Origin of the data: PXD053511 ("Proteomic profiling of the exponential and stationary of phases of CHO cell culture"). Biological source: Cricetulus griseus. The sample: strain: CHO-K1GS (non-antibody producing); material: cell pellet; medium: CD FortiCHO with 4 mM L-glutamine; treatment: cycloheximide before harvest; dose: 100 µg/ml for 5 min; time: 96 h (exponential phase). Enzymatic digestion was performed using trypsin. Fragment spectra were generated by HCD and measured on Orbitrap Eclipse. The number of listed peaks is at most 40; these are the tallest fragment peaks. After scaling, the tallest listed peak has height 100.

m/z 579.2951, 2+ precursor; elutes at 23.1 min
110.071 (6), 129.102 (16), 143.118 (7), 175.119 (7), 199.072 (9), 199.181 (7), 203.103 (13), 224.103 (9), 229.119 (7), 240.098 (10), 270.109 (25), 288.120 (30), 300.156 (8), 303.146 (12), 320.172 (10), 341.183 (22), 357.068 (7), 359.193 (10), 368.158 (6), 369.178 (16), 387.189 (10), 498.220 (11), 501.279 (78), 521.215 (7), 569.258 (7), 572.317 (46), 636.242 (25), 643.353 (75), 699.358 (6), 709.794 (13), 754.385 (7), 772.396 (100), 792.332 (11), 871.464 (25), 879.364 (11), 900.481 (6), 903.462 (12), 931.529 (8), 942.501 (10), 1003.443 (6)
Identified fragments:
203.103: y2
240.098: b2-H2O
368.158: b4-H2O
900.481: y9
Assignment: EQAGAQLEKPS - toss-up
Probable second peptide in the scan: ESAVEAAPATGR [z=2] - y1 175.119, b3 288.120, b4 387.189, y5 501.279, y6 572.317, y7 643.353, y8 772.396, y9 871.464, y10 942.501